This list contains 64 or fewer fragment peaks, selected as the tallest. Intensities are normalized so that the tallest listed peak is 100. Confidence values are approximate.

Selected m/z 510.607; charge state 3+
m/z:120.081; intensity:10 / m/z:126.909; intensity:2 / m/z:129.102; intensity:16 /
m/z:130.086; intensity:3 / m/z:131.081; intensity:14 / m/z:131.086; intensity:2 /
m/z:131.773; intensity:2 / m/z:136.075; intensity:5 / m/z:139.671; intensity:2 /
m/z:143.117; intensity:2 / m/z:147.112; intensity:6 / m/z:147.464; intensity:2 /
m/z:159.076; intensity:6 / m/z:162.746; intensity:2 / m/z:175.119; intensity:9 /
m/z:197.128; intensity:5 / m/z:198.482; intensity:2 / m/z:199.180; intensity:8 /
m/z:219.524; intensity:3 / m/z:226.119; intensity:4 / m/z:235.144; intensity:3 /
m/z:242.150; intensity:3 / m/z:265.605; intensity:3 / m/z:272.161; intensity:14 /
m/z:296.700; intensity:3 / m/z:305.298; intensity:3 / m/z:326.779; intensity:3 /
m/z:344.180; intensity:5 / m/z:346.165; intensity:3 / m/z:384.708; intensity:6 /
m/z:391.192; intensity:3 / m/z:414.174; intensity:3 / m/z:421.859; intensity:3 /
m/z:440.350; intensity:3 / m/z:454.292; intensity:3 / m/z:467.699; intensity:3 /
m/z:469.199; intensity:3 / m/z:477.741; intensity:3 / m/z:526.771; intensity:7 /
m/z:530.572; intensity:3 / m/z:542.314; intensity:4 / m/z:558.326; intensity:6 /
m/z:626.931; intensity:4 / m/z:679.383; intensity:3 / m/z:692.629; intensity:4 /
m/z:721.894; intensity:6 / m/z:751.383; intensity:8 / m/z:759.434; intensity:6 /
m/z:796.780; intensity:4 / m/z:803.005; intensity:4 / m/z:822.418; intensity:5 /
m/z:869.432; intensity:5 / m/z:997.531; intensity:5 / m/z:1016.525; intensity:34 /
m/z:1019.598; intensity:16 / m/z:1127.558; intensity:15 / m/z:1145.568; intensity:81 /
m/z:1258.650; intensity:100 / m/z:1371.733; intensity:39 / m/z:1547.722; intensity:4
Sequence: SAIIETFPEPNRR
Match probability: 99%
Competing matches: none
PTMs: none
Calculated mass: 1528.7998 Da
Intensity explained: 65%
Bonds covered: 8 of 12
Measured neutral mass: 1528.799 Da
Order not shown by the fragments: T6-F7, P8-E9, P10-R12
Ions assigned: {"F immonium": 120.081, "a2": 131.081, "b2": 159.076, "y1": 175.119, "b3": 272.161, "int. IET": 344.180, "y6^2": 384.708, "y4": 542.314, "y12^2": 721.894, "y6-NH3": 751.383, "y8": 1016.525, "y9-H2O": 1127.558, "y9": 1145.568, "y10": 1258.650, "y11": 1371.733}

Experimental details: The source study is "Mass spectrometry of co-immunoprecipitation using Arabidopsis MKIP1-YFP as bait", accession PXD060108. The sample is from Arabidopsis thaliana. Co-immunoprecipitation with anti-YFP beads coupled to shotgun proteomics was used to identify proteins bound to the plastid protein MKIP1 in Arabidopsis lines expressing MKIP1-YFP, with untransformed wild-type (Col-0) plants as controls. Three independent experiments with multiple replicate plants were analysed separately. Conditions of this sample: strain: Col-0; extract: anti-YFP co-immunoprecipitate. The protease here was trypsin. Recorded on Q Exactive. Peaks come from MaxQuant's processed lists, in which most multiply charged fragments are given as 1+.